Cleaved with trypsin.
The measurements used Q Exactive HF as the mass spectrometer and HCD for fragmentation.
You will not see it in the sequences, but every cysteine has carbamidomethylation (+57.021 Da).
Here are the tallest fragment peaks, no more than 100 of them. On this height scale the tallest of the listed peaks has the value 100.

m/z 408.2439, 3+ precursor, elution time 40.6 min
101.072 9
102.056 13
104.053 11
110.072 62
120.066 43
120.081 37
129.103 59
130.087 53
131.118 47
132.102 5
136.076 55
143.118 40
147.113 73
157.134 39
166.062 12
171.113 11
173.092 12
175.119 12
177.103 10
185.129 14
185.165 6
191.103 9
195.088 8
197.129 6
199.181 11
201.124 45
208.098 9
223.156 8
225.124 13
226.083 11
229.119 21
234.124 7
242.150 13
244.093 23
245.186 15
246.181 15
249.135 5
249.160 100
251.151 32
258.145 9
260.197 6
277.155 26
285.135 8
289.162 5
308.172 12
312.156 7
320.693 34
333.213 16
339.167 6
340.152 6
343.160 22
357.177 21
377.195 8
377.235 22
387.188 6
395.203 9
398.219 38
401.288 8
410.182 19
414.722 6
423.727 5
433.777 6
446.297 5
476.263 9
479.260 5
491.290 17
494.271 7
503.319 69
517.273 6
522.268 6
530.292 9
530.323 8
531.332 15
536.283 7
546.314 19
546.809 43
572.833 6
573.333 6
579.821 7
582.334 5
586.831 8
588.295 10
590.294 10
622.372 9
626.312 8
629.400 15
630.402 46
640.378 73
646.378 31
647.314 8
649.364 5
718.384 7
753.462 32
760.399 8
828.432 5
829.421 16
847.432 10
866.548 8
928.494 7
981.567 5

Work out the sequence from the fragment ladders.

The precursor's neutral mass is 1221.710 Da, given m/z 408.2439 and charge 3+.

With water plus a proton (19.018) as the starting point, the y ladder from the C-terminus reads:
y1 147.113: +128.095 = K
y2 246.181: +99.068 = V
y3 333.213: +87.032 = S
y4 446.297: +113.084 = L/I
y5 503.319: +57.022 = G
y6 640.378: +137.059 = H
y7 753.462: +113.084 = L/I
y8 866.548: +113.086 = L/I
y9 981.567: +115.019 = perhaps D
From the final y ion to the whole peptide (MH+): 241.15 = a gap, perhaps L/I + Q

b ladder from the N-terminus, baseline proton = 1.007:
b2 242.150: +241.143 = a gap, perhaps L/I + Q
b3 357.177: +115.027 = perhaps D

Combined: <241.143><115.027>LLHGLSVK. These steps give only the mass of each gap. I and L are not distinguished.

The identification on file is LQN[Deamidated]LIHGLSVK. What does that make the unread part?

The gap of 241.143 is LQ, calculated 241.143.
The gap of 115.027 is N[Deamidated], calculated 115.027.
The peptide's calculated mass is 1221.708 Da.

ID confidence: secure, 99%
Annotated peaks: 147.113 [y1+], 246.181 [y2+], 333.213 [y3+], 446.297 [y4+], 503.319 [y5+], 640.378 [y6+], 320.693 [y6++], 753.462 [y7+], 377.235 [y7++], 866.548 [y8+], 433.777 [y8++], 981.567 [y9+], 491.290 [y9++], 242.150 [b2+], 357.177 [b3+], 129.103 [y1-H2O+], 130.087 [y1-NH3+], 622.372 [y6-H2O+], 546.314 [y10-H2O++], 546.809 [y10-NH3++], 225.124 [b2-NH3+], 339.167 [b3-H2O+], 340.152 [b3-NH3+], 760.399 [b7-NH3+], 530.292 [b10-NH3++], 258.145 [internal GLS], 308.172 [internal IHG], 395.203 [internal HGLS], 479.260 [internal N[Deamidated]LIH], 101.072 [immonium Q], 110.072 [immonium H]